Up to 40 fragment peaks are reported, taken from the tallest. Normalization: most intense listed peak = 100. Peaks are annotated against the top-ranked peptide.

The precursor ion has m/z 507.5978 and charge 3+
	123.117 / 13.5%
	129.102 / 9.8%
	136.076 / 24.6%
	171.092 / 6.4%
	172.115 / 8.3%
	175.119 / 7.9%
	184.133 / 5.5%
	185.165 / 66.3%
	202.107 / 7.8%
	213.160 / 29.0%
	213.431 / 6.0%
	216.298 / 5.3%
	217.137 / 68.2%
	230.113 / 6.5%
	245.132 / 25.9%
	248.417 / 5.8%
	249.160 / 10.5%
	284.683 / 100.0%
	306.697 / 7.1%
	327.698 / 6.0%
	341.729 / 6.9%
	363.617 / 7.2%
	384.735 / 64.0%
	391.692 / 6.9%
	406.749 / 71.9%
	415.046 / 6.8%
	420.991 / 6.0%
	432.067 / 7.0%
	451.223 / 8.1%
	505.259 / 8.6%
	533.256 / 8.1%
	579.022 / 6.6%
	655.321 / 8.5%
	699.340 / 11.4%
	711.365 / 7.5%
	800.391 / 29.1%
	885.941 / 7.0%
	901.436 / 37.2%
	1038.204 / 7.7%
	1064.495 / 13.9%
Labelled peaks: 505.259 [y4]; 699.340 [y6]; 800.391 [y7]; 901.436 [y8]; 451.223 [y8^2]; 1064.495 [y9]; 711.365 [y12^2]; 213.160 [b2]; 129.102 [y1-H2O]; 391.692 [y7-H2O^2]; 185.165 [a2]; 136.076 [Y immonium]
Putative peptide: VLMLYTTGHEQTK
Confidence: 0.99
Runners-up: -
Modified residues: none; Monoisotopic mass: 1519.7705 Da; Mass error: +0.7 ppm; Matched intensity: 34%; Cleavages seen: 7 of 12; Source protein: Uptake hydrogenase large subunit (THSYN_18905, A0A2K8UB45); Measured neutral mass: 1519.772 Da

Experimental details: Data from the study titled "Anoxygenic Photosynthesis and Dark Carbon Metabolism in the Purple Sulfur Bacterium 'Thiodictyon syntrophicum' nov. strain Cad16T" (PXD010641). The sample was obtained from Candidatus Thiodictyon syntrophicum str. Cad16. The sample: strain: Cad16T; genome: GCA_002813775.1; material: cells from in situ dialysis bag culture; medium: autotrophic Pfennig's medium II; setting: Lake Cadagno chemocline, in situ. The digestion used trypsin. Acquisition: HCD on Q Exactive.